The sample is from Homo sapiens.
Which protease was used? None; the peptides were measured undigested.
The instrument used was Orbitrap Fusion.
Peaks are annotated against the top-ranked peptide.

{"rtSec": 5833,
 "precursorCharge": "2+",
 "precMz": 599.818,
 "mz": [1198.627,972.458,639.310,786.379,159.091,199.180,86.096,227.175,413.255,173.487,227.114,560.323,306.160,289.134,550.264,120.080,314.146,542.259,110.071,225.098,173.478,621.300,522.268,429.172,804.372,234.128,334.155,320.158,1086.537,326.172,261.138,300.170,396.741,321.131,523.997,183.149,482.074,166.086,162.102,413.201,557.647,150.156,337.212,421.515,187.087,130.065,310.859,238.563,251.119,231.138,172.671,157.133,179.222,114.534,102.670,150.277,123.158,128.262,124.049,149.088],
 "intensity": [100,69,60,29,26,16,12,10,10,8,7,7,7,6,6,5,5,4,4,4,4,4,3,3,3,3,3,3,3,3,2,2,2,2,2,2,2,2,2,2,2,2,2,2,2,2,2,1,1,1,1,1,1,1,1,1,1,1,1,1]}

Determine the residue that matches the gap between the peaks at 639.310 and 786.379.
The gap amounts to 147.069; the matching residue is phenylalanine (F) at residue mass 147.068.

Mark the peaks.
{"227.114": "y2 +HA", "314.146": "y3 +S", "429.172": "y4 +D", "542.259": "y5 +L", "639.310": "y6 +P", "320.158": "y6++", "786.379": "y7 +F", "972.458": "y8 +W", "227.175": "b2 +LL", "413.255": "b3 +W", "560.323": "b4 +F", "621.300": "y6-H2O", "199.180": "a2", "1198.627": "precursor", "225.098": "int. SH", "300.170": "int. LW", "306.160": "int. WF-CO", "326.172": "int. PLD", "334.155": "int. WF", "413.201": "int. PLDS", "550.264": "int. PLDSH", "86.096": "imm. L/I", "110.071": "imm. H", "120.080": "imm. F", "159.091": "imm. W"}

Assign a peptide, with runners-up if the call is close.
1. LLWFPLDSHA | 0.99

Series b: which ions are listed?
b2, b3 and b4.

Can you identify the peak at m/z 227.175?
The ion observed at m/z 227.175 is b2. It represents the first 2 residues (LL), charge 1+.

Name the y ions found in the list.
y2, y3, y4, y5, y6, y7 and y8.

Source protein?
Chordin-like protein 2 (CHRDL2, Q6WN34), residues 16 to 25.